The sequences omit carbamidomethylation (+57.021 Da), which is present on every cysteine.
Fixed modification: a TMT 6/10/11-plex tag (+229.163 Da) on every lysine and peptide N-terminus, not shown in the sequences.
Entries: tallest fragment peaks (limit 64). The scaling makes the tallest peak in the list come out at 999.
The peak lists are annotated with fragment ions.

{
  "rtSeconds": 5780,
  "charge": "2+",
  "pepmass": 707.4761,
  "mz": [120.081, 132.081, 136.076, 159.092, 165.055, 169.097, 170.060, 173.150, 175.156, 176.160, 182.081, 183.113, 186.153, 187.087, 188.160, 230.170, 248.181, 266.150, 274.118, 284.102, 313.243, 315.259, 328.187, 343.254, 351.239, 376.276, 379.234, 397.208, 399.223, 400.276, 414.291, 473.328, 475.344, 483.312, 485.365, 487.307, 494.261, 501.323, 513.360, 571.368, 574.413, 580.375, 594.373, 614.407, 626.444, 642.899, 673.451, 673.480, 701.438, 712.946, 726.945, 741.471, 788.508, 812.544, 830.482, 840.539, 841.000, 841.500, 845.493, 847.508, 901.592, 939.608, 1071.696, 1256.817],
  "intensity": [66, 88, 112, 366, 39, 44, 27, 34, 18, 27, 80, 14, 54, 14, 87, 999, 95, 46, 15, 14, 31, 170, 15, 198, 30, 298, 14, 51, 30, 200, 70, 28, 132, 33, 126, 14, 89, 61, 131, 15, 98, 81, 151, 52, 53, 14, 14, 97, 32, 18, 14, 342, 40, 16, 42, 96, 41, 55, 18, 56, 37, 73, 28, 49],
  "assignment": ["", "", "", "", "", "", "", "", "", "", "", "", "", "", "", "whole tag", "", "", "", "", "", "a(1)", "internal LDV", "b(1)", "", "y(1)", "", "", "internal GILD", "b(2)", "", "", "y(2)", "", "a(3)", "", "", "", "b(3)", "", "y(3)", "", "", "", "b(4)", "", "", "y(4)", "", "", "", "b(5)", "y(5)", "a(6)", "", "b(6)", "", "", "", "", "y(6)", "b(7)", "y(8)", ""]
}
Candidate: LGILDVVVK
Confidence: 99%
PTMs: only the fixed ones
Precursor error: +0.3 ppm
Explained intensity: 58%
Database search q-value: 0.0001
Protein: Peroxisomal bifunctional enzyme (Ehhadh, Q9DBM2)
Position in protein: 164-172
Observed mass: 1412.938 Da
Order taken from the database: none

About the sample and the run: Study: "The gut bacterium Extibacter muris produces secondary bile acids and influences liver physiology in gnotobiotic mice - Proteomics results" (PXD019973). Organism: Mus musculus. Experimental condition: material: liver. The protease used was trypsin. Instrument of acquisition: Q Exactive HF.